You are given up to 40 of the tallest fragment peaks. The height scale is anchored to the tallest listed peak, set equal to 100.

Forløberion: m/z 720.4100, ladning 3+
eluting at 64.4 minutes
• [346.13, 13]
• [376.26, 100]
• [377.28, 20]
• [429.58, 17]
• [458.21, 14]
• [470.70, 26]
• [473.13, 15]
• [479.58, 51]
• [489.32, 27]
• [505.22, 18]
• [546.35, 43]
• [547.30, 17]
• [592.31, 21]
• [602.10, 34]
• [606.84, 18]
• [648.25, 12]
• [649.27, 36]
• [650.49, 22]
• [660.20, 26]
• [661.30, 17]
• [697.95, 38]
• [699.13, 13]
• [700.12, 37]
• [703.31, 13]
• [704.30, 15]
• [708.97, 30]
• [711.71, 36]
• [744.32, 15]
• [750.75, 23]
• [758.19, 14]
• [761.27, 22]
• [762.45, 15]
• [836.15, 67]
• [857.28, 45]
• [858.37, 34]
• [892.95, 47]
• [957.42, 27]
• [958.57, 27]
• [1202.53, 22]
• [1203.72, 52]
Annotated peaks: 376.26 y1 +K(+229.16); 489.32 y2 +L; 546.35 y3 +G; 660.20 y4 +N; 761.27 y5 +T; 957.42 y7 +PV; 479.58 y7²⁺; 857.28 b5; 1202.53 b8 +SEE; 602.10 b8²⁺; 700.12 b10²⁺ +PV; 750.75 b11²⁺ +T; 836.15 b13²⁺ +NG; 744.32 y5-NH3; 758.19 b4 or y12²⁺; 377.28 y1 M+1; 547.30 y3 M+1
Best candidate: (+229.16)-QWTLVSEEPVTNGLK(+229.16) (confidence 99%)
PTMs: a TMT 6/10/11-plex tag on the N-terminus and a TMT 6/10/11-plex tag on K15 | Formula: C92[13C]8H161N21[15N]2O29 | Monoisotopic mass: 2158.2040 Da | Intensity explained: 52% | Backbone bonds with an ion: 7 of 14 | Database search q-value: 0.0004 | Protein match: Vang-like protein 2 (VANGL2, Q9ULK5) | Location: 459-473 | Protein's organism: Homo sapiens

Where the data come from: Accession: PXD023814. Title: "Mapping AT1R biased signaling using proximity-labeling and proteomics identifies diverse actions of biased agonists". Sample origin: Homo sapiens. Sample details: material: cells (streptavidin-enriched proximity-labeled proteins); genotype: doxycycline-inducible AT1R-APEX overexpression; extract: biotin-streptavidin enrichment; method: TMT multiplexed labeling, Orbitrap. Cleaved with trypsin. Note that fragmentation was by CID. Fragments were measured at unit resolution, so match them within 0.5 m/z.